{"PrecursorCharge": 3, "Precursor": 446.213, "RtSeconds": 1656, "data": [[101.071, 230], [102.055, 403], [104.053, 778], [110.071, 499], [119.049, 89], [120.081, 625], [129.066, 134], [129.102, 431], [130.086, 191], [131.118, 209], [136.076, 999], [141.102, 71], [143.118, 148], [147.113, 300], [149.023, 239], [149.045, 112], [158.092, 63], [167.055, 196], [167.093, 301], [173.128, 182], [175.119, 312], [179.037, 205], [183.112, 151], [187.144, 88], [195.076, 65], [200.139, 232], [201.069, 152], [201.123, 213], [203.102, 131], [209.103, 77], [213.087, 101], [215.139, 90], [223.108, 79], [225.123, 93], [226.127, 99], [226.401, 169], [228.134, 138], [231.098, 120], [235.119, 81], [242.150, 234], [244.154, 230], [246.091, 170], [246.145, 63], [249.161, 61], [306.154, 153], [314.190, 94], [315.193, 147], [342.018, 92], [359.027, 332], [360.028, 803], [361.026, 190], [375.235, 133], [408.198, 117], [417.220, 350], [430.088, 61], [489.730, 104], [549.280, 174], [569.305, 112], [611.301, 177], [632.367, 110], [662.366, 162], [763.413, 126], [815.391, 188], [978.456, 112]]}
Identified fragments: 175.12 = y1 +R, 417.22 = y4 +GGQ, 611.30 = y5 +H(+57.02), 306.15 = y5^2, 815.39 = y7 +GF, 408.20 = y7^2, 978.46 = y8 +Y, 489.73 = y8^2, 246.09 = b2 +MN, 158.09 = y1-NH3, 101.07 = Q immonium, 104.05 = M immonium, 110.07 = H immonium, 120.08 = F immonium, 136.08 = Y immonium
Best match: MNLYGFH(+57.02)GGQR (medium, 75%)
Measured neutral mass: 1335.617 Da

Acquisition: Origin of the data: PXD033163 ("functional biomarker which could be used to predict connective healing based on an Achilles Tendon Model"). Taxon: Homo sapiens. Recorded for this sample: material: Achilles tendon biopsy; clinical group: acute Achilles tendon rupture; method: C18 nanoLC, Q Exactive HF, data-dependent HCD. The protease used was trypsin. MS/MS fragmentation: HCD.